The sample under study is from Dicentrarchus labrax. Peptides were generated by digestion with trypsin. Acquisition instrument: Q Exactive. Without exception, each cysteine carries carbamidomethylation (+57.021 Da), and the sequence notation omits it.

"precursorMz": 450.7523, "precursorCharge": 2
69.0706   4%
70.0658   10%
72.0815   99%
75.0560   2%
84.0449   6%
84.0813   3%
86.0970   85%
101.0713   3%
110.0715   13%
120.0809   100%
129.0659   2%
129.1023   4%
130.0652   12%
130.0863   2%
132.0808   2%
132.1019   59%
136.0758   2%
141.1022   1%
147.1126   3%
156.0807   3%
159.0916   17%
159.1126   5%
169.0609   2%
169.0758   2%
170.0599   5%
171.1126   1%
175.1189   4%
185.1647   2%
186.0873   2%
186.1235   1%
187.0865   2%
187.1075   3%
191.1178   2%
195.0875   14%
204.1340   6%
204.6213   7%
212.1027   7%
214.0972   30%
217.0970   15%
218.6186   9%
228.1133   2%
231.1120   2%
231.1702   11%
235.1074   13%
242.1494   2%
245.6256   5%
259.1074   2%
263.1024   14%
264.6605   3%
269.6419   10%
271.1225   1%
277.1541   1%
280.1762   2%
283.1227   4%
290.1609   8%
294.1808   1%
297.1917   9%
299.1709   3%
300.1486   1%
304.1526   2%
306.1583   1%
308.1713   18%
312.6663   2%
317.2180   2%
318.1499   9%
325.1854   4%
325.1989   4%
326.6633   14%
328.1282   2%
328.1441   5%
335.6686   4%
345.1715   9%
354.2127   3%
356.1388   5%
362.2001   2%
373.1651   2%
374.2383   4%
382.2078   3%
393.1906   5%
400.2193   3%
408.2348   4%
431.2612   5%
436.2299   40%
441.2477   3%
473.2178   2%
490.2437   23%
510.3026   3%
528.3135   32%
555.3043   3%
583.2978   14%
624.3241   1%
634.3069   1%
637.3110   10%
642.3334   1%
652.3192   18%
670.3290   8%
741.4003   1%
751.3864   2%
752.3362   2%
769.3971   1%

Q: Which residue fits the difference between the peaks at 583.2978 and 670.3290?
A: The peaks are 87.0312 apart, matching serine (S) with residue mass 87.0320.

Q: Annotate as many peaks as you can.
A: 72.0815 is imm(V) | 84.0449 is imm(Q-NH3) | 86.0970 is imm(L/I) | 101.0713 is imm(Q) | 110.0715 is imm(H) | 120.0809 is imm(F) | 132.1019 is y1 | 159.1126 is internal SV-CO | 171.1126 is internal GI | 187.1075 is internal SV | 195.0875 is b2 | 217.0970 is internal FS-H2O | 218.6186 is b4^2 | 231.1702 is y2 | 235.1074 is internal FS | 242.1494 is internal IQ | 280.1762 is a3 | 290.1609 is b3-H2O | 299.1709 is internal GIQ | 308.1713 is b3 | 326.6633 is b6-H2O^2 | 335.6686 is b6^2 | 408.2348 is a4 | 436.2299 is b4 | 555.3043 is a5 | 583.2978 is b5 | 642.3334 is a6 | 652.3192 is b6-H2O | 670.3290 is b6 | 741.4003 is a7 | 751.3864 is b7-H2O | 769.3971 is b7

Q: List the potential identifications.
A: HGIQFSVI
Chance of being right: 99%
Likely interfering peptide: FDFPSMR, 2+, precursor 450.21. Ions: 175.1189 is y1 | 263.1024 is b2 | 306.1583 is y2 | 393.1906 is y3 | 490.2437 is y4 | 637.3110 is y5 | 752.3362 is y6